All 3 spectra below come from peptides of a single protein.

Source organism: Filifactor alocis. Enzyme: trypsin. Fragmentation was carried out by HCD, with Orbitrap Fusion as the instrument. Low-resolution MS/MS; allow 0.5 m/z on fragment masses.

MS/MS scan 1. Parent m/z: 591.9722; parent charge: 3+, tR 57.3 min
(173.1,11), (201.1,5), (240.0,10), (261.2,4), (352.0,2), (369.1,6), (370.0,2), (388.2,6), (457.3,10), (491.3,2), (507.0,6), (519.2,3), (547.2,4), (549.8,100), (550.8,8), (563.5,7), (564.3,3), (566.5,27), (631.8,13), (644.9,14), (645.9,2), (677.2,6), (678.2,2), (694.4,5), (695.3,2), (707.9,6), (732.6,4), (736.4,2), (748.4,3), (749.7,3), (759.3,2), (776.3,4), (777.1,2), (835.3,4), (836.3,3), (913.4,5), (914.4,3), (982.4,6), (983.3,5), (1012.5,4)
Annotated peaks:
y2 +NK: 261.2
y6: 677.2
y7 +V: 776.3
y8 +H: 913.4
y8²⁺: 457.3
y9 +V: 1012.5
y11²⁺ +YL: 644.9
y12²⁺ +V: 694.4
b9²⁺: 549.8
b2-H2O: 240.0
b3-H2O: 369.1
y6+i: 678.2
y8+i: 914.4
Proposed peptide: EQEVYLVHVSVTENK - 99%

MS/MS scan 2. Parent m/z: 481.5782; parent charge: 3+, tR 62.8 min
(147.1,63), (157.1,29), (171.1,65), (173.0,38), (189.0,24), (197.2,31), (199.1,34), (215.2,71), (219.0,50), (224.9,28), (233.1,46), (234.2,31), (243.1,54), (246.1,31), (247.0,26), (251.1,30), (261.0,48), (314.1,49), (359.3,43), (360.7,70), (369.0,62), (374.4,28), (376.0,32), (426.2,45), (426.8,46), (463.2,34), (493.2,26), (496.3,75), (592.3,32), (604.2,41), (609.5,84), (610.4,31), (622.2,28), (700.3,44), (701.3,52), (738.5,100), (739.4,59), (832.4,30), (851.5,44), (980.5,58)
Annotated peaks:
y1 +K: 147.1
y2 +V: 246.1
y3 +I: 359.3
y4 +H: 496.3
y5 +I: 609.5
y6 +E: 738.5
y7 +I: 851.5
y7²⁺: 426.2
y8 +E: 980.5
b4: 463.2
b2-H2O: 199.1
b3-H2O: 314.1
a2: 189.0
y5+i: 610.4
y6+i: 739.4
Proposed peptide: ESDMEIEIHIVK - 99%

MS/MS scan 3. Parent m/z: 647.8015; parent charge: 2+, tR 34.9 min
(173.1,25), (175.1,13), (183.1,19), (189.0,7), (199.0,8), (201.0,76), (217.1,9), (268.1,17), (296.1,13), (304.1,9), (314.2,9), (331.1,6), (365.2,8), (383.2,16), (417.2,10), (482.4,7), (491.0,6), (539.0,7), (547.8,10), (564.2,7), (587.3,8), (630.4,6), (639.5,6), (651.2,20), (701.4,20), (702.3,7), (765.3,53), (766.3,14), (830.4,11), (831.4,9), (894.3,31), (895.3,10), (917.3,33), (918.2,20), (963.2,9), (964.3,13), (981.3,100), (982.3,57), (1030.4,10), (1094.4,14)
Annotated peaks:
y1 +R: 175.1
y2 +E: 304.1
y3 +I: 417.2
y4 +M[Oxidation]: 564.2
y5 +S: 651.2
y6 +N: 765.3
y7 +E: 894.3
y8 +S: 981.3
y8²⁺: 491.0
y9 +I: 1094.4
y9²⁺: 547.8
b2 +EA: 201.0
b3 +I: 314.2
y8-NH3: 964.3
y8-H2O²⁺: 482.4
b2-H2O: 183.1
b3-H2O: 296.1
b4-H2O: 383.2
a2: 173.1
y6+i: 766.3
y7+i: 895.3
y8+i: 982.3
Proposed peptide: EAISENSM[Oxidation]IER - 99%

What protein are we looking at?
UspA domain-containing protein (HMPREF0389_00492, D6GSD4).

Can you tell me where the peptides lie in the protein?
EQEVYLVHVSVTENK (29-43), EAISENSMIER (98-108), ESDMEIEIHIVK (115-126).

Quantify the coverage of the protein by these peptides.
Together they cover 38 out of 127 residues (30%).